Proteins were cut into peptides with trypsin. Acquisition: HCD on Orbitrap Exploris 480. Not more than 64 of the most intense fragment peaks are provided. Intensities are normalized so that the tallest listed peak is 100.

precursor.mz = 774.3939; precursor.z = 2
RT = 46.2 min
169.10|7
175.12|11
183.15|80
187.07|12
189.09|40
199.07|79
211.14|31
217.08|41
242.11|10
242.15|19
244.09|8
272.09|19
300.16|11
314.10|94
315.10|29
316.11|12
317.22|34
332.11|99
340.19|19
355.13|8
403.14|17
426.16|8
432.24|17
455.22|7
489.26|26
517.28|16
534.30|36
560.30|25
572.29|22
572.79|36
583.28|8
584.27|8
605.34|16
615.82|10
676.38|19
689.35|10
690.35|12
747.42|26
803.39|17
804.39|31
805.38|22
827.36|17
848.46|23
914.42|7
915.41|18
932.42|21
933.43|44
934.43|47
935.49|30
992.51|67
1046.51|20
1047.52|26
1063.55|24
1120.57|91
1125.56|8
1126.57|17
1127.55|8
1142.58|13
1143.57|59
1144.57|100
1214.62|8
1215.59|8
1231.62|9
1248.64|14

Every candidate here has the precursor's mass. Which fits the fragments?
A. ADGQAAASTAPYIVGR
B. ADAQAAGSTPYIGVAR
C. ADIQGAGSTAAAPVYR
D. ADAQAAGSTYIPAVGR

ADIQGAGSTAAAPVYR, choice C. Matched b and y ions per candidate: 3 for A, 2 for B, 13 for C and 2 for D.

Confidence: very high
Annotation:
175.12,y1+
187.07,b2+
300.16,b3+
517.28,y4-NH3+
534.30,y4+
605.34,y5+
615.82,y13-H2O++
676.38,y6+
747.42,y7+
848.46,y8+
935.49,y9+
992.51,y10+
1063.55,y11+
1120.57,y12+
1231.62,y13-NH3+
1248.64,y13+